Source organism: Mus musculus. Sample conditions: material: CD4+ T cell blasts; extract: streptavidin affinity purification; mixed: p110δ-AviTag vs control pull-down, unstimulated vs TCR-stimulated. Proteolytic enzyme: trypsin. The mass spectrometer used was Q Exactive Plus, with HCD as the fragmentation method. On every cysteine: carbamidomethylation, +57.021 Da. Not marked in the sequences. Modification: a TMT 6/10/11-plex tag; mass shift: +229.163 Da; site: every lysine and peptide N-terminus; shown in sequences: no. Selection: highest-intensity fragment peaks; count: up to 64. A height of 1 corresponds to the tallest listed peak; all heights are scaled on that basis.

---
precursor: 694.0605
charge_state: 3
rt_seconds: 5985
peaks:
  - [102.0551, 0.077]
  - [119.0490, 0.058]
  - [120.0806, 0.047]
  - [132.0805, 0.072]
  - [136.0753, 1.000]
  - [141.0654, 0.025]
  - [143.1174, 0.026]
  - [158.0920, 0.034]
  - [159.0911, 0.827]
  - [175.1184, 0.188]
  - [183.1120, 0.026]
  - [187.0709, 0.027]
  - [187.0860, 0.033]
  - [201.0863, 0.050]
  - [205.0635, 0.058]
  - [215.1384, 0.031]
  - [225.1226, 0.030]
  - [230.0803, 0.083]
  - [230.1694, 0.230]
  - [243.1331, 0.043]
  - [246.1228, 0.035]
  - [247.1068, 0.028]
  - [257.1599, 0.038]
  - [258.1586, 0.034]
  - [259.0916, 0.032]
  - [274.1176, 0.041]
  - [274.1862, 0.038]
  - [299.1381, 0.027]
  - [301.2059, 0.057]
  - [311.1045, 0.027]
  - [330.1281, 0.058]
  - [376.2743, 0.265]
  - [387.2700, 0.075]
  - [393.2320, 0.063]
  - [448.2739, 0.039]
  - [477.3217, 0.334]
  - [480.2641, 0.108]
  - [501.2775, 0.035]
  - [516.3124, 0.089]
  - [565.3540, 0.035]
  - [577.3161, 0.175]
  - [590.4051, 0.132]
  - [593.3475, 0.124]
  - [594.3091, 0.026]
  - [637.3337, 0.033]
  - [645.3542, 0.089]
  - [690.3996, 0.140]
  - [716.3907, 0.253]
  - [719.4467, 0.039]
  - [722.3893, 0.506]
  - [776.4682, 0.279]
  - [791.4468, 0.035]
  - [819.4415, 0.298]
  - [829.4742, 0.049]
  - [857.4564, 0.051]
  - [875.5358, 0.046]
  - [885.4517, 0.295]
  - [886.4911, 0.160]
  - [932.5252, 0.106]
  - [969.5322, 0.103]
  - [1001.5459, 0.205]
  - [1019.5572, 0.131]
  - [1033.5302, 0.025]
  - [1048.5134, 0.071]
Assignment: AFELELSWVGELTK
ID confidence: almost certain, 99%
PTMs: only the fixed ones; Elemental formula: C92[13C]8H156N18[15N]2O27; Theoretical neutral mass: 2079.1658 Da; Mass error: -2.9 ppm; Matched intensity: 47%; Bond coverage: 13 of 13; Species: Mus musculus
What each peak is:
159.0911,imm(W)
477.3217,y_2
819.4415,b_5
776.4682,y_5
376.2743,y_1
230.1694,cleaved tag
1001.5459,b_7-H2O
577.3161,b_3
690.3996,b_4
590.4051,y_3
1019.5572,b_7
932.5252,b_6
102.0551,imm(E)
301.2059,b_1
120.0806,imm(F)
875.5358,y_6
243.1331,int. EL
274.1176,int. SW
448.2739,b_2
719.4467,y_4
246.1228,int. SW-CO
791.4468,a_5
215.1384,int. LT
225.1226,int. EL-H2O
187.0709,int. GE